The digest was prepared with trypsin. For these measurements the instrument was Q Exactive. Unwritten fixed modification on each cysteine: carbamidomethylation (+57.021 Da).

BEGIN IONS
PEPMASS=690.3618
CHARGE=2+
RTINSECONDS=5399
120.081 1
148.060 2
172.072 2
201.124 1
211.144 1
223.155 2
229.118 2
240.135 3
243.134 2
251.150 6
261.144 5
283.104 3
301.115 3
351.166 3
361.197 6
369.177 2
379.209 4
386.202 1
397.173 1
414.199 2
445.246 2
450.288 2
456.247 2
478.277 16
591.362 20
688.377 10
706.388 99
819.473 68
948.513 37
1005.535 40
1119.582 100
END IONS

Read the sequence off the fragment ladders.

The precursor has m/z 690.3618 and charge 2+, which gives a neutral mass of 1378.709 Da.

The b ions, taken from the N-terminus, build up from a proton (1.007):
b2 251.150: +250.143 = a gap consistent with H + L/I
b3 379.209: +128.059 = Q
b4 478.277: +99.068 = V
b5 591.362: +113.085 = L/I
b6 706.388: +115.026 = D
b7 819.473: +113.085 = L/I
b8 948.513: +129.040 = E
b9 1005.535: +57.022 = G
b10 1119.582: +114.047 = N
Gap between the last b ion and the whole peptide (MH+, less water): 242.12 = a gap consistent with E + L/I, or K + N

Combined: (250.143 Da)QVLDLEGN(242.12 Da). These steps give only the mass of each gap. Mass does not tell L from I, so L stands for either.

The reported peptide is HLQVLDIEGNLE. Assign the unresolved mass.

250.143 Da is HL, whose residues add up to 250.143.
242.12 Da is LE, whose residues add up to 242.127.
Peptide mass: 1378.709 Da (calculated).

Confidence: very strong, 99%
Identified fragments: y1 = 148.060, y2 = 261.144, b2 = 251.150, b3 = 379.209, b4 = 478.277, b5 = 591.362, b6 = 706.388, b7 = 819.473, b8 = 948.513, b9 = 1005.535, b10 = 1119.582, y2-H2O = 243.134, y4-H2O = 414.199, b3-H2O = 361.197, b6-H2O = 688.377, a2 = 223.155, GN internal = 172.072, LD-CO internal = 201.124, LD internal = 229.118, EGN-H2O internal = 283.104, EGN internal = 301.115, QVLD internal = 456.247